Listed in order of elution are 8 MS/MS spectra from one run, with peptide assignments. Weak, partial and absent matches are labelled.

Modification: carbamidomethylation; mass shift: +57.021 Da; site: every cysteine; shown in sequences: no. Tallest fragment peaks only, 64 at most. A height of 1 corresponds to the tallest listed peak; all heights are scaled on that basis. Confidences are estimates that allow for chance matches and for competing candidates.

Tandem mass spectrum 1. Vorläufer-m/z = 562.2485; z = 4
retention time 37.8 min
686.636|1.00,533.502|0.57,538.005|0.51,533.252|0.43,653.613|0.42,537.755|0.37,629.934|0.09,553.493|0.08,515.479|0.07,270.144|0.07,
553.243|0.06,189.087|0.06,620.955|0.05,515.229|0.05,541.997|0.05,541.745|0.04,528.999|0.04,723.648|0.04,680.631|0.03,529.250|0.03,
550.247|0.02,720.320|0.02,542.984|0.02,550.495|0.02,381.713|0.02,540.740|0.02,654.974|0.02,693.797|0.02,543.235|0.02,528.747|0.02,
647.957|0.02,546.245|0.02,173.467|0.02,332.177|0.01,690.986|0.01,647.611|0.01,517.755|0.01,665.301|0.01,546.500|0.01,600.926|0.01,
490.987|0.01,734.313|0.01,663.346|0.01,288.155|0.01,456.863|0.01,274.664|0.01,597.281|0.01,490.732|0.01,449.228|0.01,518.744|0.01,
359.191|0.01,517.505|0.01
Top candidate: STVAS(+79.97)CM(+15.99)HRQETVDCLKK
Match confidence: 55%
Alternatives: STVASCM(+15.99)HRQET(+79.97)VDCLKK (25%)
Localization is not certain.
Observed mass: 2244.965 Da
Matched peaks, taking the likeliest candidate: b2 (189.087), b3-H2O (270.144), y4^2 (274.664), b3 (288.155), y5^2 (332.177), b4 (359.191), y6^2 (381.713), y16^4 (515.229), y16^4 M+1 (515.479), parent-H3PO4^4 (537.755), parent-H3PO4^4 M+1 (538.005), parent-CH4SO^4 (546.245), parent-CH4SO^4 M+1 (546.500), y14^3 (629.934), y15^3 (653.613), y5 (663.346), y16^3 (686.636), b12-H3PO4^2 (693.797), y17^3 (720.320)

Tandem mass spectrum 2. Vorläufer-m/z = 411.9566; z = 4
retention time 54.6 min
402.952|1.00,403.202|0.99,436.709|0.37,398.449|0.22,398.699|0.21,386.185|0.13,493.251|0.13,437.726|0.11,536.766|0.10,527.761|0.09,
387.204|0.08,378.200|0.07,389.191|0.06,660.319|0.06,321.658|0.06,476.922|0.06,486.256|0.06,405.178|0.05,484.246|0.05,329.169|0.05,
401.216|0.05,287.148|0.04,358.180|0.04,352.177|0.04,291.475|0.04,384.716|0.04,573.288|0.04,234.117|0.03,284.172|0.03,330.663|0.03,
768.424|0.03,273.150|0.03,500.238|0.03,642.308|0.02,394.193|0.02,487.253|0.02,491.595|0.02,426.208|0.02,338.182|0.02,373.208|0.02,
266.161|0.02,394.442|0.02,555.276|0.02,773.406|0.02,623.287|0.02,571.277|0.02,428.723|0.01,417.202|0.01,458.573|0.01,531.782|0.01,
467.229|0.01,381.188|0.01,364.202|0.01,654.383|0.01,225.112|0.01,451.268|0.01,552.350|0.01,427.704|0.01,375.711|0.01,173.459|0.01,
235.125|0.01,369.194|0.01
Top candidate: KIDESSLTGESDHVK
Match confidence: 85%
Modified residues: none | Chemical formula: C68H113N19O28 | Precursor mass error: -1.8 ppm | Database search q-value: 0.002 | Observed mass: 1643.797 Da
Matched peaks: b5^2 (287.148), y8^3 (291.475), b6-H2O^2 (321.658), y9^3 (329.169), b6^2 (330.663), y10^3 (358.180), b7-H2O^2 (378.200), y7^2 (386.185), b7^2 (387.204), y8-H2O^2 (427.704), b8-H2O^2 (428.723), y8^2 (436.709), b8^2 (437.726), y9-H2O^2 (484.246), b4 (486.256), y9^2 (493.251), b14^3 (500.238), y10-H2O^2 (527.761), y10^2 (536.766), b5-H2O (555.276), y11-H2O^2 (571.277), b5 (573.288), b6-H2O (642.308), b6 (660.319), b7 (773.406)

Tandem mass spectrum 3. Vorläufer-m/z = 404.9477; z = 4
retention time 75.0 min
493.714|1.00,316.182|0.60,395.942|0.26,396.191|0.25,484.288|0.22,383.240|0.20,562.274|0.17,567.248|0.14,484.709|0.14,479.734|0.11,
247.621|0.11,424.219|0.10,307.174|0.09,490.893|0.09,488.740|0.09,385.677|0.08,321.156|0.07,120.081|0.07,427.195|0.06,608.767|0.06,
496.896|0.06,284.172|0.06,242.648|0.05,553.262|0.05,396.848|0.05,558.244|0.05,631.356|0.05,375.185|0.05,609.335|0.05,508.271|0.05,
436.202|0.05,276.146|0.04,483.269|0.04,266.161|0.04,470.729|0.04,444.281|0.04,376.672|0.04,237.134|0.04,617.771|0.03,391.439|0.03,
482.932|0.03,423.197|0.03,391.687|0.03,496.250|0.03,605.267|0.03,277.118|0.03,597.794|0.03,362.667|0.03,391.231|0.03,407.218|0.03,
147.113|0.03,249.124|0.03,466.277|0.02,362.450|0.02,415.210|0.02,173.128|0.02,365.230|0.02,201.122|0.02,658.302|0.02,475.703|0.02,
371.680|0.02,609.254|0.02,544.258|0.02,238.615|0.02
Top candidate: (+27.99)-KHEAFETDFTVHK
Match confidence: 85%
Modified residues: formylation on the N-terminus | Chemical formula: C73H105N19O23 | Precursor mass error: -0.9 ppm | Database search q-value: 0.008 | Source protein: Spectrin alpha chain, non-erythrocytic 1 (Sptan1, P16546) | Observed mass: 1615.762 Da
Matched peaks: immonium F (120.081), y1 (147.113), internal-TV-CO (173.128), internal-TV (201.122), internal-VH (237.134), b4-H2O^2 (238.615), y4^2 (242.648), b4^2 (247.621), internal-FT (249.124), a2 (266.161), b2-H2O (276.146), internal-FE (277.118), y2 (284.172), y5-H2O^2 (307.174), y5^2 (316.182), b5^2 (321.156), y3-H2O (365.230), y9^3 (375.185), b6-H2O^2 (376.672), y3 (383.240), b6^2 (385.677), y7-H2O^2 (415.210), b3 (423.197), y7^2 (424.219), b7-H2O^2 (427.195), b7^2 (436.202), y4-H2O (466.277), y8-H2O^2 (479.734), y4 (484.288), b8-H2O^2 (484.709), y8^2 (488.740), b12^3 (490.893), b8^2 (493.714), b9-H2O^2 (558.244), y9^2 (562.274), b9^2 (567.248), y10^2 (597.794), b10-H2O^2 (608.767), b10-NH3^2 (609.254), b10^2 (617.771), y5 (631.356), b11-H2O^2 (658.302)

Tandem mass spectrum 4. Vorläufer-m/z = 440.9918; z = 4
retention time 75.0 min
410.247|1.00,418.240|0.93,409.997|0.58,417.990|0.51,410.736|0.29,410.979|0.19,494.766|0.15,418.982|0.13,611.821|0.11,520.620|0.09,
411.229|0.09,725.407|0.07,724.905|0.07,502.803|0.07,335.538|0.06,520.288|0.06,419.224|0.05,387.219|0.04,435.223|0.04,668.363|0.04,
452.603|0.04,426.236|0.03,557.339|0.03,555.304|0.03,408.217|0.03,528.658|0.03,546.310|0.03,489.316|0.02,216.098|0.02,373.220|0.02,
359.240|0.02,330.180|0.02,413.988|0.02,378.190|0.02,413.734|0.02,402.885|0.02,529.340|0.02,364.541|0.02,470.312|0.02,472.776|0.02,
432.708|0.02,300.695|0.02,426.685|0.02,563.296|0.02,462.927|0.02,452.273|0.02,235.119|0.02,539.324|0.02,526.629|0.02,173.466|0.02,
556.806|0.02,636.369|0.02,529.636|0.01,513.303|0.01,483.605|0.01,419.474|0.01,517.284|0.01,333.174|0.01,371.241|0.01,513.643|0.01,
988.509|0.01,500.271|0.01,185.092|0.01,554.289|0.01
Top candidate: PSQILPHPELCSVRK
Match confidence: 90%
Modified residues: only the fixed ones | Chemical formula: C77H129N23O22S | Precursor mass error: -1.3 ppm | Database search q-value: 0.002 | Source protein: Protein-lysine N-trimethyltransferase SMYD5 (Smyd5, Q3TYX3) | Observed mass: 1759.938 Da
Matched peaks: b2 (185.092), y8^3 (330.180), b7^2 (387.219), y10^3 (408.217), b4 (426.236), y12^3 (483.605), y4 (489.316), y8^2 (494.766), b9^2 (500.271), b5 (539.324), y9-H2O^2 (554.289), y14^3 (555.304), b10^2 (556.806), y9^2 (563.296), y10^2 (611.821), b6 (636.369), y11^2 (668.363), y12^2 (724.905), y12^2 M+1 (725.407)

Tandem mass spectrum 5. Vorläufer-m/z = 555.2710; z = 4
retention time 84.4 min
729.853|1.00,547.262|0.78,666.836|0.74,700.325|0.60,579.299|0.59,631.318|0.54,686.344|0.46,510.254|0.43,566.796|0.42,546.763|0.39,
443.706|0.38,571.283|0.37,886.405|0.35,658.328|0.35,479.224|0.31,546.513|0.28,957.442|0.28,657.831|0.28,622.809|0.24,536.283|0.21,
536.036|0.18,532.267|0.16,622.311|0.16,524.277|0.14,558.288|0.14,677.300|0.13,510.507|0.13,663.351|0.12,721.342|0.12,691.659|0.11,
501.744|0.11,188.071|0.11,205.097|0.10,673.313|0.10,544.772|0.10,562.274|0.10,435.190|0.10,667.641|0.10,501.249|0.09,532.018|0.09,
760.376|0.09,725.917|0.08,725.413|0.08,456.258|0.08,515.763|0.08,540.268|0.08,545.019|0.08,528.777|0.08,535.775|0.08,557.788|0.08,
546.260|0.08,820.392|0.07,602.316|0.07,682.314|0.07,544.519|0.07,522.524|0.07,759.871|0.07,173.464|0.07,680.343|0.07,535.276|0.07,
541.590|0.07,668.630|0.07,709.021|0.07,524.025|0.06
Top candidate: (+43.01)-RIEHPTAGNIEAWEDTHAK
Match confidence: 75%
Observed mass: 2217.055 Da
Matched peaks: y7-NH3^2 (435.190), y7^2 (443.706), y4 (456.258), y8^2 (479.224), b9-H2O^2 (501.249), b9-NH3^2 (501.744), b9^2 (510.254), y15^3 (547.262), b10-H2O^2 (557.788), b10-NH3^2 (558.288), b4-NH3 (562.274), b10^2 (566.796), y5 (571.283), b4 (579.299), b11-H2O^2 (622.311), b11-NH3^2 (622.809), b11^2 (631.318), b12-H2O^2 (657.831), b12-NH3^2 (658.328), b12^2 (666.836), b17^3 (667.641), y6-H2O (682.314), y6 (700.325), y13^2 (721.342), b13^2 (759.871), b6-NH3 (760.376), y15^2 (820.392), y7 (886.405), y8 (957.442)

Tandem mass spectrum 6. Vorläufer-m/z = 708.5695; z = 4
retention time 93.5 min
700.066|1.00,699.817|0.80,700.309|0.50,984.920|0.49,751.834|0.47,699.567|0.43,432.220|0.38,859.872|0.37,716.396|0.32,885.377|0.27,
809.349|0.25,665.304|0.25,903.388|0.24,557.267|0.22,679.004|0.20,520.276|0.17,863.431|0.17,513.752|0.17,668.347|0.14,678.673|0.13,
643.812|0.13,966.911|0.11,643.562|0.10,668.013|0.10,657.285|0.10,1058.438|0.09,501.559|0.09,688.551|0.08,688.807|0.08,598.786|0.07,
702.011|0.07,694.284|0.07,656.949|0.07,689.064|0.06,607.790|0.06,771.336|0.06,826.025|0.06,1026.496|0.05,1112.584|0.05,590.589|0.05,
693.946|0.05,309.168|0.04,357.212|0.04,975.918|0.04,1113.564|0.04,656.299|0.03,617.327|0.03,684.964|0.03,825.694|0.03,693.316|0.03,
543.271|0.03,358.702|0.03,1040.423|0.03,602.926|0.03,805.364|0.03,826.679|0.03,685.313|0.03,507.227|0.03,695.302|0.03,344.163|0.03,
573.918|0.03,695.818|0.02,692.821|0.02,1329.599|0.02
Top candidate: KVEYPVM(+15.99)YSTDPENGHMFNCIQR
Match confidence: 90%
Modified residues: oxidation on M7 | Chemical formula: C122H183N33O39S3 | Precursor mass error: -0.9 ppm | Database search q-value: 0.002 | Source protein: Glutathione S-transferase 3, mitochondrial (Mgst3, Q9CPU4) | Observed mass: 2830.249 Da
Matched peaks: b5^2 (309.168), internal-PVM(+15.99) (344.163), b3 (357.212), b6^2 (358.702), b7^2 (432.220), y12^3 (501.559), internal-YPVM(+15.99) (507.227), b8^2 (513.752), b4 (520.276), b9^2 (557.267), b10-H2O^2 (598.786), b10^2 (607.790), b5 (617.327), b11-H2O^2 (656.299), y16^3 (656.949), y16^3 M+1 (657.285), b11^2 (665.304), internal-PVM(+15.99)YST (695.302), b6 (716.396), y12^2 (751.834), y19^3 (771.336), y13^2 (809.349), y20^3 (825.694), y20^3 M+1 (826.025), y14^2 (859.872), b7 (863.431), y15^2 (903.388), y16-H2O^2 (975.918), y16^2 (984.920), b8 (1026.496), y17^2 (1058.438), b11 (1329.599)

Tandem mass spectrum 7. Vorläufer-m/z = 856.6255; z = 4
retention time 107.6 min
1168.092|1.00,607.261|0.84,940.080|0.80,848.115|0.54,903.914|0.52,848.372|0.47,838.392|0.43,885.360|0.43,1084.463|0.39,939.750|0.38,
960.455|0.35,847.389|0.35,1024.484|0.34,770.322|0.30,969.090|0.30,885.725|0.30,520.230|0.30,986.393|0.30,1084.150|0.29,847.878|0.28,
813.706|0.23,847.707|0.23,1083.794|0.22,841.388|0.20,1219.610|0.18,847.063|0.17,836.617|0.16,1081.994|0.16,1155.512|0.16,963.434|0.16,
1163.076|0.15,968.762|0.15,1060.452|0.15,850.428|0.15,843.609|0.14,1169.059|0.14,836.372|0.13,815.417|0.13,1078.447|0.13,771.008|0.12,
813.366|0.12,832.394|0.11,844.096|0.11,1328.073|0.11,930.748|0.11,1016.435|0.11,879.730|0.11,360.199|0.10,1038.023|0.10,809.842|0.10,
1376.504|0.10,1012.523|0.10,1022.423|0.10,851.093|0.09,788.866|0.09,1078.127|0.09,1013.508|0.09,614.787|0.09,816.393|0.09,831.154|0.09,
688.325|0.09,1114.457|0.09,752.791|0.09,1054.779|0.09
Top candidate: RVSQGHN(+0.98)GDLYFSNVMLQDM(+15.99)QTDYSCNAR
Match confidence: 95%
Modified residues: deamidation on N7 and oxidation on M20 | Chemical formula: C141H215N43O51S3 | Precursor mass error: +0.4 ppm | Source protein: Neurofascin (Nfasc, Q810U3) | Observed mass: 3422.473 Da
Matched peaks: y3 (360.199), y4 (520.230), y5 (607.261), b11^2 (614.787), b12^2 (688.325), y12^2 (752.791), y6 (770.322), b14^2 (788.866), b21^3 (813.366), b21^3 M+1 (813.706), b15^2 (838.392), y7 (885.360), b16^2 (903.914), b24^3 (939.750), b24^3 M+1 (940.080), b17^2 (960.455), b25^3 (968.762), b25^3 M+1 (969.090), y8 (986.393), b18^2 (1024.484), b19^2 (1081.994), b28^3 (1083.794), y9 (1114.457), b20^2 (1155.512), y11 (1376.504)

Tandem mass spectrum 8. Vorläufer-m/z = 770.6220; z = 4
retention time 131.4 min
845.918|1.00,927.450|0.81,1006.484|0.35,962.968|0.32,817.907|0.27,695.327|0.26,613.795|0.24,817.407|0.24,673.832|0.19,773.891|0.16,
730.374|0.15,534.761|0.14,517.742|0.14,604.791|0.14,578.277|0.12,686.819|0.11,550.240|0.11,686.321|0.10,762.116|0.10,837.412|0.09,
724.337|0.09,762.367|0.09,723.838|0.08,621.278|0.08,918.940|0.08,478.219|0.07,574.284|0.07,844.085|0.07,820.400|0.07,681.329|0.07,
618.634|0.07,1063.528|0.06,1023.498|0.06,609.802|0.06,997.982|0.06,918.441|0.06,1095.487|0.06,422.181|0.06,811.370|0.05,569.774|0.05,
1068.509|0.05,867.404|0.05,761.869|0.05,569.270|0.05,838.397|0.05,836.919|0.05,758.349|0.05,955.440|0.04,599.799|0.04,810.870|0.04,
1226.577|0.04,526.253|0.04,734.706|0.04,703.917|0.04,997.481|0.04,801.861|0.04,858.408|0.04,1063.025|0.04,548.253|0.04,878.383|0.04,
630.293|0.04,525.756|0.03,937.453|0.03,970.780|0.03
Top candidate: (+43.01)-KHEALMSDLSAYGSSIQALREQAQSCR
Match confidence: 60%
Alternatives: K(+43.01)HEALMSDLSAYGSSIQALREQAQSCR (15%)
Localization is not certain.
Observed mass: 3078.459 Da
Matched peaks, taking the likeliest candidate: y3 (422.181), b8^2 (478.219), y8^2 (517.742), b9-H2O^2 (525.756), b9-NH3^2 (526.253), b9^2 (534.761), y4 (550.240), b10-H2O^2 (569.270), b10-H2O^2 M+1 (569.774), y9^2 (574.284), b10^2 (578.277), b11-H2O^2 (604.791), y10^2 (609.802), b11^2 (613.795), y16^3 (618.634), y5 (621.278), y11^2 (673.832), b12-H2O^2 (686.321), b12-NH3^2 (686.819), b12^2 (695.327), b13^2 (723.838), b13^2 M+1 (724.337), y12^2 (730.374), b20^3 (734.706), b14-H2O^2 (758.349), y13^2 (773.891), b15-H2O^2 (801.861), b15^2 (810.870), b15^2 M+1 (811.370), y14^2 (817.407), y14^2 M+1 (817.907), b22^3 (820.400), y15-H2O^2 (836.919), y15-NH3^2 (837.412), b23^3 (844.085), y15^2 (845.918), b16-H2O^2 (858.408), b16^2 (867.404), y7 (878.383), y16-H2O^2 (918.441), y16-NH3^2 (918.940), y16^2 (927.450), y17^2 (962.968), y18-H2O^2 (997.481), y18-H2O^2 M+1 (997.982), y18^2 (1006.484), b19^2 (1023.498), y19^2 (1063.025), y19^2 M+1 (1063.528), b9 (1068.509), b11 (1226.577)

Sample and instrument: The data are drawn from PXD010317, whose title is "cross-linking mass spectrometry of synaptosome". The sample was sourced from Mus musculus. Sample conditions: run type: fraction series; strain: C57BL/6; material: hippocampus; extract: synaptosome fraction; treatment: DSSO cross-linking; fraction: SCX fraction 18. Digestion protease: trypsin. MS/MS on LTQ Orbitrap Elite, fragmentation by CID.